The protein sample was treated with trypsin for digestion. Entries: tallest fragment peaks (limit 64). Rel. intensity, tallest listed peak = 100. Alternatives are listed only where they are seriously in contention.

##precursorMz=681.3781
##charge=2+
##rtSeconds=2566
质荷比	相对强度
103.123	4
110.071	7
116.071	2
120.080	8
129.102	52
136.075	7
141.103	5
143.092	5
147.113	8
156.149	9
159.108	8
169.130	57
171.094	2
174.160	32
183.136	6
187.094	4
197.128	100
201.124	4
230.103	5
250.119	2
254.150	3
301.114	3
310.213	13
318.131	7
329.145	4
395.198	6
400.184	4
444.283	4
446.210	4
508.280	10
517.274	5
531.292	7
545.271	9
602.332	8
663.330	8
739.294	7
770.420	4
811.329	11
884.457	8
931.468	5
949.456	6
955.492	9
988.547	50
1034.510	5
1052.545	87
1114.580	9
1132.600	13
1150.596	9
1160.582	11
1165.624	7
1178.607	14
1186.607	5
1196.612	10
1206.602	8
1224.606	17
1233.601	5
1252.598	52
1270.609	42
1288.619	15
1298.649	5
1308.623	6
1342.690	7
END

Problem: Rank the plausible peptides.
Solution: PVIPAYNVLM[Oxidation]TK
Confidence in the match: confident, 99%
Alternative assignments: n/a

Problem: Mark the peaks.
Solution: b2 (197.128), y9 (1052.545), y1-H2O (129.102), y9-CH4SO (988.547), b3 (310.213), y4 (508.280), int PAYNV (545.271), y8 (955.492), y7 (884.457), y1 (147.113), imm(Y) (136.075), y10 (1165.624), y3 (395.198), y4-CH4SO (444.283)